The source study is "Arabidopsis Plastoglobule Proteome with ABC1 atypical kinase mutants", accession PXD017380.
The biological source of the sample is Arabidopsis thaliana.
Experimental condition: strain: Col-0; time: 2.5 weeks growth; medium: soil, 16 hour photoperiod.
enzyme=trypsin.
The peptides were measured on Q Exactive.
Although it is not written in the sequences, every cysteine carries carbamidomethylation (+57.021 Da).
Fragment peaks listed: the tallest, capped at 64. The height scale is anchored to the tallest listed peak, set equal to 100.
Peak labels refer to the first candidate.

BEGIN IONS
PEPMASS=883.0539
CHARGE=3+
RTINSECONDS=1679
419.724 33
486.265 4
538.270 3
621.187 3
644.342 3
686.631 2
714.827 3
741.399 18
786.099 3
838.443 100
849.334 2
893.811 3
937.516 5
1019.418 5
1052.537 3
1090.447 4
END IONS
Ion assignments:
486.27 → y6
644.34 → y8
741.40 → y9
838.44 → y10
419.72 → y10^2
937.52 → y11
1052.54 → y12
1019.42 → b11
1090.45 → b12
Suggested sequence: MYQGGEAGGPAAGGM(+15.99)DEDVPPSAGGAGPK
Match probability: 0.80
Other possibilities: M(+15.99)YQGGEAGGPAAGGMDEDVPPSAGGAGPK (confidence 0.10)
Species: Arabidopsis thaliana | Observed mass: 2646.140 Da